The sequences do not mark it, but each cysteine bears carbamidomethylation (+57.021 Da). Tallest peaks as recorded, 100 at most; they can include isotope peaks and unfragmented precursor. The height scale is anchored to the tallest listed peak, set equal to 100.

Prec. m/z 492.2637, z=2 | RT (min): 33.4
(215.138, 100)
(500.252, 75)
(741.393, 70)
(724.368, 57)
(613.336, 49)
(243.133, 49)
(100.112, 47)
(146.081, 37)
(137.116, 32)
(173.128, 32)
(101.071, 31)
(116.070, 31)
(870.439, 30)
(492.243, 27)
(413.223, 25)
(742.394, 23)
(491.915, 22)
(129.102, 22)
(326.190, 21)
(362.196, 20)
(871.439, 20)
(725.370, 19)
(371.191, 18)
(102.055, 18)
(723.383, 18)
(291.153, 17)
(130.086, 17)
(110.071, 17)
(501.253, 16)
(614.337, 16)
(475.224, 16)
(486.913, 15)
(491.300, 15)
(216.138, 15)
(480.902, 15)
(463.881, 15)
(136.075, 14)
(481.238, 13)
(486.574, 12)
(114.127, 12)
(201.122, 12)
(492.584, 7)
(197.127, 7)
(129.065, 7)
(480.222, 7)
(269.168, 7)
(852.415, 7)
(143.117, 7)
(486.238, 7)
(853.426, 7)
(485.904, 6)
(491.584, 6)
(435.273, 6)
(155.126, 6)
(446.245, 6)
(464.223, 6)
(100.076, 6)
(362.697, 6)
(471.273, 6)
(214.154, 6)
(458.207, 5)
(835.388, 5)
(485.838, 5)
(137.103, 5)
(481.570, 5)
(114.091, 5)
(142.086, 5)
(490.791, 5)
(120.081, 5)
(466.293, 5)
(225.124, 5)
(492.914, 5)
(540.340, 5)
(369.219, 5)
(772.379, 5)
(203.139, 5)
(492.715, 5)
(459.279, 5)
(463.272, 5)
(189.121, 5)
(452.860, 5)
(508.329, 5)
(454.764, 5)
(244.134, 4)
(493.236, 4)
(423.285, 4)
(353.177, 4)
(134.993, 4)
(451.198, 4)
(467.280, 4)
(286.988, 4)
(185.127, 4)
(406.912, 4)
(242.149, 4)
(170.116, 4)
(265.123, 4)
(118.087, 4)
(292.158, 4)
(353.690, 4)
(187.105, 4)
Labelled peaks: y1-H2O 100.076; immonium Q 101.071; immonium H 110.071; y1 118.087; int. LS-CO 173.128; y2 189.121; int. LS 201.122; int. QL-CO 214.154; a2 215.138; b2-H2O 225.124; int. QL 242.149; b2 243.133; b2 isotope 244.134; y3 326.190; b3-H2O 353.177; y7-H2O++ 362.196; y7-H2O++ isotope 362.697; b3 371.191; y4 413.223; y5 500.252; y5 isotope 501.253; y6 613.336; y6 isotope 614.337; y7-H2O 723.383; y7-NH3 724.368; y7-NH3 isotope 725.370; y7 741.393; y7 isotope 742.394; y8-H2O 852.415; y8 870.439; y8 isotope 871.439
ID: LQ(+0.98)QLSSHAV
Assignment confidence: 0.90
Alternative assignments: n/a
Formula: C42H70N12O15 | Mass error: +4.6 ppm | Matched intensity: 54% | Bond coverage: 8 of 8 | From protein: Poly(rC)-binding protein 4 (PCBP4, P57723) | Position in protein: 216-224 | Species: Homo sapiens | Stretches of unproven order: none

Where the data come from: This sample is of Homo sapiens origin. Conditions of this sample: material: cultured cells; method: SILAC triplex (light, medium, heavy), Q Exactive HCD DDA; mixed cell types: embryonic stem cells, embryonic stem cell-derived MSC, bone marrow-derived MSC; extract: nuclear protein fraction; fraction: 10. Precursor fragmentation: HCD.